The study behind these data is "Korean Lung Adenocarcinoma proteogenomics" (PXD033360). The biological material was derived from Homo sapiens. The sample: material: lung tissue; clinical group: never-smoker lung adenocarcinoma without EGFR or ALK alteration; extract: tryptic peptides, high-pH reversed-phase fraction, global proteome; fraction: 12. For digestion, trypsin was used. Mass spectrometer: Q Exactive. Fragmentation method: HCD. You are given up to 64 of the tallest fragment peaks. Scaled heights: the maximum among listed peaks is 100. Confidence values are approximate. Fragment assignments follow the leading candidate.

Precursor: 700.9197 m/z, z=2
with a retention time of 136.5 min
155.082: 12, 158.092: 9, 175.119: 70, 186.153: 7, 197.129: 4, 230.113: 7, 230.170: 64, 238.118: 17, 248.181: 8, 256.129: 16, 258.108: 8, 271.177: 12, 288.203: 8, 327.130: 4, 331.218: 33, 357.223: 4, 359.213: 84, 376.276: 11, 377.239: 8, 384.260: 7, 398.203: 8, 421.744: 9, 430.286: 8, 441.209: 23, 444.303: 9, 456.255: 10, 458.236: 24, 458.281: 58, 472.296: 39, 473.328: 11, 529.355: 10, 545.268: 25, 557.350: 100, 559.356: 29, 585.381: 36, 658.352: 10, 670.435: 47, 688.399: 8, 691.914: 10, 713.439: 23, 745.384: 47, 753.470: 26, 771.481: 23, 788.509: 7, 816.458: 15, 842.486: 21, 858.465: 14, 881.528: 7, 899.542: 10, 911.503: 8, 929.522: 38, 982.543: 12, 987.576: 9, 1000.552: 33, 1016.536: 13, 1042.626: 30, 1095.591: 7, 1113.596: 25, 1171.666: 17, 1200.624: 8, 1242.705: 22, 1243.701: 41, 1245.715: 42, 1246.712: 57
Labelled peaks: 158.09 [y1-NH3], 175.12 [y1], 230.17 [cleaved tag], 271.18 [y2-NH3], 288.20 [y2], 331.22 [a1], 359.21 [b1], 384.26 [y3-NH3], 444.30 [a2], 472.30 [b2], 559.36 [y5], 585.38 [b3], 688.40 [y6], 691.91 [precursor-H2O^2], 713.44 [b4], 816.46 [y7], 842.49 [b5], 911.50 [b6-H2O], 929.52 [b6], 982.54 [b7-H2O], 1000.55 [b7], 1042.63 [y9]
Best hit: [TMT6plex]-ELLQESALIR (prob. 99%)
Formula: C59[13C]4H110N15[15N]O19
Mass error: +0.8 ppm
Backbone bonds with an ion: 9 of 9
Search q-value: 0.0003
Protein: Heat shock protein 75 kDa, mitochondrial (TRAP1, Q12931)
Location: 403-412
Protein's organism: Homo sapiens
Precursor neutral mass: 1399.825 Da
Residues the ladder does not order: none